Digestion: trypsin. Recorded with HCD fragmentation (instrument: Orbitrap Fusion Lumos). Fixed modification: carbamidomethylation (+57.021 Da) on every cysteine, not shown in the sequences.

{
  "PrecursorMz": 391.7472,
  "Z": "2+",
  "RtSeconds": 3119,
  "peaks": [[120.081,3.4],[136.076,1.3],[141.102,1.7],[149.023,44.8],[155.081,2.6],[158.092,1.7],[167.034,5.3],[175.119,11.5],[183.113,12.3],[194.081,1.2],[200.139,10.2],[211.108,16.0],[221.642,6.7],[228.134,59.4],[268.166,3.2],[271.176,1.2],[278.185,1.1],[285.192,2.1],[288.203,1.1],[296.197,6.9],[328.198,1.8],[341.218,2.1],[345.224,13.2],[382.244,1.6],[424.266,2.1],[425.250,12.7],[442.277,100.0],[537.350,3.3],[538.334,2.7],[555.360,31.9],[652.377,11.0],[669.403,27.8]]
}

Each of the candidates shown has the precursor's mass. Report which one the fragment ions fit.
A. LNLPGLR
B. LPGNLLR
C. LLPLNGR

A

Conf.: 95%
Runners-up: LNLPGIR: 5%
Ions assigned (top candidate): 442.277 (y4) | 228.134 (b2) | 555.360 (y5) | 669.403 (y6) | 211.108 (b2-NH3) | 345.224 (y3) | 425.250 (y4-NH3) | 175.119 (y1) | 652.377 (y6-NH3) | 200.139 (a2) | 221.642 (y4++) | 268.166 (internal-LPG) | 538.334 (y5-NH3) | 155.081 (internal-PG) | 341.218 (b3) | 424.266 (y4-H2O) | 328.198 (y3-NH3) | 158.092 (y1-NH3) | 271.176 (y2-NH3) | 288.203 (y2) | 278.185 (y5++)